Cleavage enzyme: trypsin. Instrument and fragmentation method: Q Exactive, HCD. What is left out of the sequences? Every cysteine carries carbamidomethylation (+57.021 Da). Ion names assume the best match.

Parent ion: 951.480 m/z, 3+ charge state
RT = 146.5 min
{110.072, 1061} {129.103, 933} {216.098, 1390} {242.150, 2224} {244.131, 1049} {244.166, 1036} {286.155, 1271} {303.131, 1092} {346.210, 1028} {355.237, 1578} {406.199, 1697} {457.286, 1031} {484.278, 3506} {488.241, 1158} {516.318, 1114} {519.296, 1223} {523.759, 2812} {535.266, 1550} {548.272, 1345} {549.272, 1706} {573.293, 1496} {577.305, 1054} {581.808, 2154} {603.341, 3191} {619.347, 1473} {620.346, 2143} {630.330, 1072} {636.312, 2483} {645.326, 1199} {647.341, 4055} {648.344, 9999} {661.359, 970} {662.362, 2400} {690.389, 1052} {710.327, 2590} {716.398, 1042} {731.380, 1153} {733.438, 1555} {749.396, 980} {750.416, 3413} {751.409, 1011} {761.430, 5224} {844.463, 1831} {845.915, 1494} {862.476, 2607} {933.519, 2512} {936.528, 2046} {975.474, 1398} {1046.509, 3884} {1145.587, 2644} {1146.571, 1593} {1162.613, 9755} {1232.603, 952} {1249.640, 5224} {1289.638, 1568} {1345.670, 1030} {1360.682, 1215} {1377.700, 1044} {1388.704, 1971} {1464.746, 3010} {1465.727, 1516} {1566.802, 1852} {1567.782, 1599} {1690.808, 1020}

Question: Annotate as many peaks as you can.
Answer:
m/z 346.210: y3 +QAK
m/z 516.318: y5 +GL
m/z 603.341: y6 +S
m/z 750.416: y7 +F
m/z 936.528: y9 +SV
m/z 1162.613: y11 +PE
m/z 581.808: y11++
m/z 1249.640: y12 +S
m/z 1377.700: y13 +Q
m/z 1464.746: y14 +S
m/z 710.327: b6
m/z 975.474: b9 +PPA
m/z 488.241: b9++
m/z 1046.509: b10 +A
m/z 523.759: b10++
m/z 1145.587: b11 +V
m/z 573.293: b11++
m/z 1232.603: b12 +S
m/z 1289.638: b13 +G
m/z 645.326: b13++
m/z 1388.704: b14 +V
m/z 1690.808: b17 +SQS
m/z 845.915: b17++
m/z 129.103: y1-H2O
m/z 1360.682: y13-NH3
m/z 636.312: b13-H2O++
m/z 216.098: internal SQ
m/z 242.150: internal LQ
m/z 244.131: internal VSG
m/z 303.131: internal SQS
m/z 110.072: imm(H)

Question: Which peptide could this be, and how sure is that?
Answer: VEALHCPPAAVSGVSQSPESVFSGLQAK
Certainty: 99%

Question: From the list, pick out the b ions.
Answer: b6, b9, b10, b11, b12, b13, b14 and b17.